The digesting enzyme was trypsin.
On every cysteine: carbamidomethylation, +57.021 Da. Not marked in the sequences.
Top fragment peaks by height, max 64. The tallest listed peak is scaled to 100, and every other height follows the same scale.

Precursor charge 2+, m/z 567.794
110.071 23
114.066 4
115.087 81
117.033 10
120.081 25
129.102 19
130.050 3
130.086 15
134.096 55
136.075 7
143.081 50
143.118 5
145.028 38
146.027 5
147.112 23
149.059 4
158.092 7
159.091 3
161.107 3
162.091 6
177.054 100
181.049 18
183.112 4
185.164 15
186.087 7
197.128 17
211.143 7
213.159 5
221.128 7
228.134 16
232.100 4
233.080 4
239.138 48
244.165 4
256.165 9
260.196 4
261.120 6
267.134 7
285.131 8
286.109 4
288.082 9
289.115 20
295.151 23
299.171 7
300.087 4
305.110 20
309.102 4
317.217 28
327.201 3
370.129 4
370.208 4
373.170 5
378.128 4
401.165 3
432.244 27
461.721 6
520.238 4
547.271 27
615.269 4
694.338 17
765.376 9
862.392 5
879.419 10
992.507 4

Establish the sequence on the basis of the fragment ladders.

The precursor m/z of 567.794 at charge 2+ translates to a neutral mass of 1133.573 Da.

The y series is read from the C-terminus and starts from water plus a proton (19.018):
y1 147.112: +128.094 = K
y2 260.196: +113.084 = L/I
y3 317.217: +57.021 = G
y4 432.244: +115.027 = D
y5 547.271: +115.027 = D
y6 694.338: +147.067 = F
y7 765.376: +71.038 = A
y8 879.419: +114.043 = N
y9 992.507: +113.088 = L/I
Spacing between the final y ion and MH+: 142.07 = a mass that would fit A + A

b ladder (N-terminus first), start = proton (1.007):
b(n) 143.081: +142.074 = a mass that would fit A + A
b(n) 256.165: +113.084 = L/I
b(n) 370.208: +114.043 = N

From these steps alone: <142.074>LNAFDDGLK. L = Leu or Ile.

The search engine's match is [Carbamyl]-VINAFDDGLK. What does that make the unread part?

142.074: [Carbamyl]-V, 142.074 by calculation
Total: 1133.572 Da calculated, 1133.573 Da from the precursor.

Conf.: 90%
Fragment ions: a1 = 115.087; Imm-F = 120.081; y1-H2O = 129.102; y1-NH3 = 130.086; b1 = 143.081; y1 = 147.112; b2 = 256.165; y2 = 260.196; int. DDG = 288.082; int. INA = 299.171; y3 = 317.217; b3 = 370.208; int. FDD = 378.128; int. DDGL = 401.165; y4 = 432.244; y5 = 547.271; y6 = 694.338; y7 = 765.376; y8-NH3 = 862.392; y8 = 879.419; y9 = 992.507